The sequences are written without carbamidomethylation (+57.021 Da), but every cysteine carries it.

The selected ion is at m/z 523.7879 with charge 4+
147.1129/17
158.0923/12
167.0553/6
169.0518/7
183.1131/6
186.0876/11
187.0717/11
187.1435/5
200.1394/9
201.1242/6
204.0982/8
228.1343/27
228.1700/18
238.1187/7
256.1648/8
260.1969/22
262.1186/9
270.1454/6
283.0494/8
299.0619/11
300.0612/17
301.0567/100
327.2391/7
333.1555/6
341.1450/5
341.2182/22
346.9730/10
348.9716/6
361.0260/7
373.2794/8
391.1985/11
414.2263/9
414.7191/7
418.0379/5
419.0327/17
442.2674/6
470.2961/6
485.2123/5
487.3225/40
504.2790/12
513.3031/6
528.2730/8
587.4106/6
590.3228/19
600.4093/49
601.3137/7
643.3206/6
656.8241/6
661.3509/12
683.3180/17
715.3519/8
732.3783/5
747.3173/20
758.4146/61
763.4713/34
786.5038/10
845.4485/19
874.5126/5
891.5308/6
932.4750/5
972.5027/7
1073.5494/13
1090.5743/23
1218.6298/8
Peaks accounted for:
ion	m/z
y5	600.4093
y4	487.3225
y6	763.4713
int. INL	341.2182
y2	260.1969
b2	228.1700
y1	147.1129
b10	1073.5494
int. YINL	504.2790
int. YIN	391.1985
y3	373.2794
b10-H2O^2	528.2730
b7	715.3519
b11^2	601.3137
b9	972.5027
b3	327.2391
y4-NH3	470.2961
b5	513.3031
y7	891.5308
b4	442.2674
b12-NH3^2	656.8241
y3^2	187.1435
y7-NH3	874.5126
Interpretation: VKVDASDKETQQYINLIK, 0.99
Mods: none
Elemental formula: C92H154N24O31
Calculated monoisotopic mass: 2091.1212 Da
Precursor mass error: +0.6 ppm
Share of listed intensity explained: 37%
Neutral mass: 2091.122 Da
Order not shown by the fragments: V1-K2, S6-D7, K8-E9

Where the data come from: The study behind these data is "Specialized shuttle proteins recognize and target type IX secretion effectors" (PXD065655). The sample comes from Flavobacterium johnsoniae. Conditions of this sample: strain: CJ1827 (streptomycin-resistant derivative of ATCC 17061); material: cell lysate; medium: Casitone Yeast Extract (CYE); extract: anti-GFP co-immunoprecipitation after DSSO cross-linking. Cleaved with trypsin. Run on Q Exactive Plus. Processing: isotope clusters collapsed and converted to charge 1; other peaks left as measured.